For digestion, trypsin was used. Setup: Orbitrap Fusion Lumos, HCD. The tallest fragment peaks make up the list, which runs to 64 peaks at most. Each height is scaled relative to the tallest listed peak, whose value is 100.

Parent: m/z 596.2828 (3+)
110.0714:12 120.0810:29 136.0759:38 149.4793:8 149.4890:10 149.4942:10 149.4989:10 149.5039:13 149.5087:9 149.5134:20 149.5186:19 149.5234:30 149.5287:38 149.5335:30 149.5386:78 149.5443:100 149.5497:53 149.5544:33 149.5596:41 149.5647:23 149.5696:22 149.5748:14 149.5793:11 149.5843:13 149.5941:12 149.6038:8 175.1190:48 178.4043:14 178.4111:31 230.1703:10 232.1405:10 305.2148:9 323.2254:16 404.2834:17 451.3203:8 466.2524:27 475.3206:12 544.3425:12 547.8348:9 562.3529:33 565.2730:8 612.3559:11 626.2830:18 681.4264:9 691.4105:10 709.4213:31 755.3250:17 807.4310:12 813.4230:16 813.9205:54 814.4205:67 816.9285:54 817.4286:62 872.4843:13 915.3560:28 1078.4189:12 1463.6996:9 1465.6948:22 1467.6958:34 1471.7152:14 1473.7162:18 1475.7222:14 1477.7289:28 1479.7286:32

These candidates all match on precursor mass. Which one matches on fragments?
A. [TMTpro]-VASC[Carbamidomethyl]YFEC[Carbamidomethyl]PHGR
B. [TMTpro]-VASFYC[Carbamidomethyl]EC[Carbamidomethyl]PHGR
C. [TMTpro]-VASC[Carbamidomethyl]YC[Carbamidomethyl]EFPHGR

B fits best. Matched b and y ions per candidate: 8 for A, 12 for B and 6 for C.

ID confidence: very strong
Fragment ions:
y1 175.1190
y2 232.1405
y4 466.2524
y5 626.2830
y6 755.3250
y7 915.3560
y8 1078.4189
b1 404.2834
b2 475.3206
b3 562.3529
b4 709.4213
b5 872.4843
b3-H2O 544.3425
b4-H2O 691.4105
a4 681.4264
imm. H 110.0714
imm. F 120.0810
imm. Y 136.0759
tag ion 305.2148